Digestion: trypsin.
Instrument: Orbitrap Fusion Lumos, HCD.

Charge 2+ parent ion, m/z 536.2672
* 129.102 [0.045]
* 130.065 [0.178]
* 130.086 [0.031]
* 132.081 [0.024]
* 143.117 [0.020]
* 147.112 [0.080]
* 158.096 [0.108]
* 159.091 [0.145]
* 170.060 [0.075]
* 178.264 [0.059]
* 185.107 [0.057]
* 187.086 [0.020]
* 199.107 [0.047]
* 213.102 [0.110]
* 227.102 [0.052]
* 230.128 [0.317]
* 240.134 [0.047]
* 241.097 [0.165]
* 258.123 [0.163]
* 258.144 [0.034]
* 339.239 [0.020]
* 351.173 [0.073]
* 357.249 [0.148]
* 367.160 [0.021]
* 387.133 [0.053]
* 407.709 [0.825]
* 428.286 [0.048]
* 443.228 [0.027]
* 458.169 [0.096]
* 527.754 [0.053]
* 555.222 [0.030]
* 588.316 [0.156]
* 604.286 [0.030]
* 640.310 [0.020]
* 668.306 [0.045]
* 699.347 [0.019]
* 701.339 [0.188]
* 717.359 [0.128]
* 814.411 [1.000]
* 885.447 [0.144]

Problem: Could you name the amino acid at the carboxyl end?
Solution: K (lysine).

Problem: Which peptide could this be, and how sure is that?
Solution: WAPEC(+57.02)APLK
Confidence: 0.99

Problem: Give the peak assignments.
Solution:
129.102 → y1-H2O
130.086 → y1-NH3
147.112 → y1
159.091 → W immonium
199.107 → int. PE-CO
227.102 → int. PE
230.128 → a2
258.123 → b2
339.239 → y3-H2O
357.249 → y3
387.133 → int. PEC(+57.02)
407.709 → y7²⁺
428.286 → y4
443.228 → y8²⁺
458.169 → int. APEC(+57.02)
527.754 → prec-NH3²⁺
555.222 → int. PEC(+57.02)AP
588.316 → y5
668.306 → int. PEC(+57.02)APL
699.347 → y6-H2O
717.359 → y6
814.411 → y7
885.447 → y8

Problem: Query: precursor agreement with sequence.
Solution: With a calculated m/z of 536.2682, the error comes to -1.9 ppm.